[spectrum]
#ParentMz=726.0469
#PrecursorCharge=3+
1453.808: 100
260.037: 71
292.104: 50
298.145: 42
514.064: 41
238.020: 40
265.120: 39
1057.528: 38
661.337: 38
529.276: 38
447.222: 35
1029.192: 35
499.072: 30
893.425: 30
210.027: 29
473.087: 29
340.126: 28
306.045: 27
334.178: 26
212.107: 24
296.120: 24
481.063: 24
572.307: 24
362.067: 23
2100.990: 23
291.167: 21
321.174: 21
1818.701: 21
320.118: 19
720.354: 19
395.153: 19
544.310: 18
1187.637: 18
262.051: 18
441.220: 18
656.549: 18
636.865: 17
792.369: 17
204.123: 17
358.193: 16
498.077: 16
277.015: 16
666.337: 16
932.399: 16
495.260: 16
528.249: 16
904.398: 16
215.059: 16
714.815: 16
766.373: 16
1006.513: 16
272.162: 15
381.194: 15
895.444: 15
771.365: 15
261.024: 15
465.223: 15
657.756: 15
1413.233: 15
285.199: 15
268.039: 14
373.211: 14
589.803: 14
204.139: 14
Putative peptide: GFDGKLPNLDILTNNGSVSSK (confidence 90%)
Molecular formula: C94H154N26O33; Precursor error: +0.8 ppm; Share of listed intensity explained: 14%; Protein's organism: Saccharomyces cerevisiae; Measured neutral mass: 2175.119 Da
Marked peaks: 321.174 (y3) | 893.425 (y9) | 447.222 (y9++) | 1006.513 (y10) | 320.118 (b3) | 358.193 (b7++) | 1057.528 (b10) | 529.276 (b10++)

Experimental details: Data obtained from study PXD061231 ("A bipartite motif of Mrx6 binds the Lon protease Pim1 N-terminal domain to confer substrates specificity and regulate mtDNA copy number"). Sample source (organism): Saccharomyces cerevisiae. Proteolysis was carried out with trypsin. Recorded on impact II. Where isotope peaks gave a fragment's charge, it was converted to its singly charged m/z.